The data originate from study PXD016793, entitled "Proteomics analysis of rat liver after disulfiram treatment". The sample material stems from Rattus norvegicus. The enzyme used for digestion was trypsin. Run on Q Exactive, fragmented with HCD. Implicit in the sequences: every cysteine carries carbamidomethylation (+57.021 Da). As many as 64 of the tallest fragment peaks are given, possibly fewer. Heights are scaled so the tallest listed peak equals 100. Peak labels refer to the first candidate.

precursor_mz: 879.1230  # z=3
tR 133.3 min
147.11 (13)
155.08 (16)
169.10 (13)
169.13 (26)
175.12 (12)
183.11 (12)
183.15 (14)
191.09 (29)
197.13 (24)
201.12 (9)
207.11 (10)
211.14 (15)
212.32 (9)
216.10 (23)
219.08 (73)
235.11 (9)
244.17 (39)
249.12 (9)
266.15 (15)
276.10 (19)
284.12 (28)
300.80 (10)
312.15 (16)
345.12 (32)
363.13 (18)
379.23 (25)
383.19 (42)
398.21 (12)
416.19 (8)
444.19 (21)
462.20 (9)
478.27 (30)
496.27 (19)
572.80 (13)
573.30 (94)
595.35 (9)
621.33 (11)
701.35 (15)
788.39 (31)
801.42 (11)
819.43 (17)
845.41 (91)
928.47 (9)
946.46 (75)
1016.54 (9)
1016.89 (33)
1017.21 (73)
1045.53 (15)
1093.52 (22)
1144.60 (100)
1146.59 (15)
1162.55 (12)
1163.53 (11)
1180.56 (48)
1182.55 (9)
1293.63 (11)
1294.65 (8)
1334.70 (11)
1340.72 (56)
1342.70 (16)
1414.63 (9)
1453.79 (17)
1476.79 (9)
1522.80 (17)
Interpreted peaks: 175.12: y1+, 573.30: y5+, 701.35: y6+, 788.39: y7+, 845.41: y8+, 946.46: y9+, 1093.52: y10+, 1180.56: y11+, 1293.63: y12+, 1146.59: b11+, 1342.70: b13+, 1162.55: y11-H2O+, 1163.53: y11-NH3+, 398.21: int. QPTA
Top candidate: VGEALVS[Formyl]HPEVPVISFTGSQPTAER
P(correct): 0.25
Also possible: [Formyl]-VGEALVSHPEVPVISFTGSQPTAER (prob. 0.05)
The fragments leave the site open.
Observed mass: 2634.347 Da